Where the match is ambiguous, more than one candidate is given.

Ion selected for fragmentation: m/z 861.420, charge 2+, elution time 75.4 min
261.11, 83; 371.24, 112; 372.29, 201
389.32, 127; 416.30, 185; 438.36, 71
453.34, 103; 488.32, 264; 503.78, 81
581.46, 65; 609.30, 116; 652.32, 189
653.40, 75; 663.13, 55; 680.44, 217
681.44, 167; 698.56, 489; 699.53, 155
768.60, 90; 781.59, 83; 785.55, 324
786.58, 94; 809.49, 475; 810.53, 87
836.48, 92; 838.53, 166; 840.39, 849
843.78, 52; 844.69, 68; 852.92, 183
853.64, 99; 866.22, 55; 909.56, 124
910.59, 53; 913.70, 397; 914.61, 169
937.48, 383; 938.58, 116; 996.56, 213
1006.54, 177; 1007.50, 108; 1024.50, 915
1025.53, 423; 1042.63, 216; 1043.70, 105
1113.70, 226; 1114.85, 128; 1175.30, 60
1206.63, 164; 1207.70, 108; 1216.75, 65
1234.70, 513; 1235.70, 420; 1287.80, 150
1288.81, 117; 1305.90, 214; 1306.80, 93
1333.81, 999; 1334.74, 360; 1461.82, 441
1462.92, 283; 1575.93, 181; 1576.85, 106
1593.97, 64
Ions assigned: nothing assigned
Ranking: unknown
Precursor neutral mass: 1720.825 Da

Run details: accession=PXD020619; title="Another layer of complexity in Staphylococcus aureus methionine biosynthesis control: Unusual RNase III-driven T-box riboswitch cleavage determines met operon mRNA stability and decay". The material is from Staphylococcus aureus subsp. aureus str. Newman. Sample details: strain: Newman; material: cells; medium: chemically defined medium without methionine; treatment: methionine addition after methionine deprivation; dose: 10 mM methionine; time: 60 min after methionine addition; method: Orbitrap Elite, label-free. Protease for the digest: trypsin. Fragmentation: CID. Fragment masses are of low resolution, good to about 0.5 m/z.